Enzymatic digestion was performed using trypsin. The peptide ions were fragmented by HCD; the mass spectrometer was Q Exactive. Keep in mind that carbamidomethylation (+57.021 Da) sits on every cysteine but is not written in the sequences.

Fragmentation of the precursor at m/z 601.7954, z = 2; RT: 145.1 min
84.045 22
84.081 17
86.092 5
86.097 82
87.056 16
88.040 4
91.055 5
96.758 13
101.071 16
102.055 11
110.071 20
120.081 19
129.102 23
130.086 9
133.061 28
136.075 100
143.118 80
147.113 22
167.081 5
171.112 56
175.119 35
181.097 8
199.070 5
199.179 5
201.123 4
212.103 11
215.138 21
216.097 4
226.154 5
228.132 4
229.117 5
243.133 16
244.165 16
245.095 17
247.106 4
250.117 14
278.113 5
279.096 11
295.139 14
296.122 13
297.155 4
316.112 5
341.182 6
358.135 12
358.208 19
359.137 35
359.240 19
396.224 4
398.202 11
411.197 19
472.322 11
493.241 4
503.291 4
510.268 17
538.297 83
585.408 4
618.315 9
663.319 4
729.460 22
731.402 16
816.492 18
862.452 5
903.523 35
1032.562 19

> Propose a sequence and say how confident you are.
1. NPAQVPSVNYN (prob. 98%)

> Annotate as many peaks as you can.
84.045 → Q-17 immonium
87.056 → a1
101.071 → Q immonium
133.061 → y1
136.075 → Y immonium
212.103 → b2
278.113 → y2-18
279.096 → y2-17
296.122 → y2
411.197 → b4
493.241 → b5-17
510.268 → b5
Probably mixed in: AVESSGSIIAIR/2 at m/z 601.84, with b2 171.112, y1 175.119, y3 359.240, y4 472.322, y5 585.408, y7 729.460, y8 816.492, y9 903.523, y10 1032.562